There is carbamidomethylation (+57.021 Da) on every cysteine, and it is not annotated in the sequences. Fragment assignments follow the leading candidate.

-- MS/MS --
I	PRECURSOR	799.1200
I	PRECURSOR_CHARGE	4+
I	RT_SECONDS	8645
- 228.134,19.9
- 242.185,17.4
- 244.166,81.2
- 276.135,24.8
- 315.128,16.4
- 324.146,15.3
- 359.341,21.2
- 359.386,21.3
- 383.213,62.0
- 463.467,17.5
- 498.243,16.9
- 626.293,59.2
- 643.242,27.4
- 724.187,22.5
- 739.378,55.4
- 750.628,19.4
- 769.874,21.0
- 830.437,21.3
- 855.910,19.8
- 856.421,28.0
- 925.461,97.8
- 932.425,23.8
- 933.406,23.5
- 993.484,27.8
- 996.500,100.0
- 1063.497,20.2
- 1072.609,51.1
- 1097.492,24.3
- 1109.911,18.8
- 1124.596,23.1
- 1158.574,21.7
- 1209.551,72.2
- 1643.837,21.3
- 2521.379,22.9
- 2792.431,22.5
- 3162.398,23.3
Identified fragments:
  383.213 y3 +AHR
  498.243 y4 +D
  626.293 y5 +Q
  739.378 y6 +L
  925.461 y7 +W
  996.500 y8 +A
  1124.596 y9 +K
  769.874 y13^2+
  855.910 y15^2+ +GD
  993.484 y17^2+ +FQ
  228.134 b2 +NL
  932.425 b8
  242.185 internal LK
  276.135 internal FQ
  315.128 internal QDA
Proposed peptide: NLQDAENFFQFQGDADDLKAWLQDAHR isolated at M+1, 35%; or NLQ(+0.98)DAENFFQFQGDADDLKAWLQDAHR, 20%; or NLQDAEN(+0.98)FFQFQGDADDLKAWLQDAHR, 15%; or NLQDAENFFQ(+0.98)FQGDADDLKAWLQDAHR, 10%; or anything else, 20%
Species: Homo sapiens

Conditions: The analysed material came from Homo sapiens. Sample conditions: material: lymph node metastasis tissue; clinical group: metastatic melanoma; extract: tryptic peptides, SCX fractionated; method: nano-LC C18, Q Exactive top10 DDA; fraction: SCX fraction 500 mM KCl. Protease used: trypsin. Fragmentation type: HCD.